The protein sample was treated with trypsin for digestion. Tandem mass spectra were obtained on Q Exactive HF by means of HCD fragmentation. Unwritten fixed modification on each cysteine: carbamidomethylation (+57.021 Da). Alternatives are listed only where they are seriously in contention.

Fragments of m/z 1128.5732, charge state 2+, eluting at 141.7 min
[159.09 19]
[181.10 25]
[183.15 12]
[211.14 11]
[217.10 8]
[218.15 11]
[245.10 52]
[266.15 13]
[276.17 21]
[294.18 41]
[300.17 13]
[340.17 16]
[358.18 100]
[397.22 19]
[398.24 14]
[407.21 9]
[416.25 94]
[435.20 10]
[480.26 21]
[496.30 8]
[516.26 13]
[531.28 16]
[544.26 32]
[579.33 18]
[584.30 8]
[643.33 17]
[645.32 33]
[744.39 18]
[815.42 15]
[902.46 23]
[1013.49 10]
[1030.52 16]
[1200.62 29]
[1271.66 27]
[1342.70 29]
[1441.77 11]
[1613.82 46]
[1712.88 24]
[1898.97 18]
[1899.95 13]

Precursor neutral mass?
Take the m/z, subtract 1.00728, multiply what remains by 2, and you get 2255.132 Da.

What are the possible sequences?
{"M(ox)PIWVGDVAAGIQSAVNDPTAK": "99%"}

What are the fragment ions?
218.15 [y_2]; 416.25 [y_4]; 531.28 [y_5]; 645.32 [y_6]; 744.39 [y_7]; 902.46 [y_9]; 1030.52 [y_10]; 1200.62 [y_12]; 1271.66 [y_13]; 1342.70 [y_14]; 1441.77 [y_15]; 1613.82 [y_17]; 1712.88 [y_18]; 1898.97 [y_19]; 245.10 [b_2]; 358.18 [b_3]; 544.26 [b_4]; 643.33 [b_5]; 398.24 [y_4-H2O]; 1013.49 [y_10-NH3]; 181.10 [b_2-CH4SO]; 294.18 [b_3-CH4SO]; 340.17 [b_3-H2O]; 480.26 [b_4-CH4SO]; 579.33 [b_5-CH4SO]; 217.10 [a_2]; 516.26 [a_4]; 183.15 [int(PI-CO)]; 211.14 [int(PI)]; 300.17 [int(IW)]; 397.22 [int(PIW)]; 159.09 [imm W]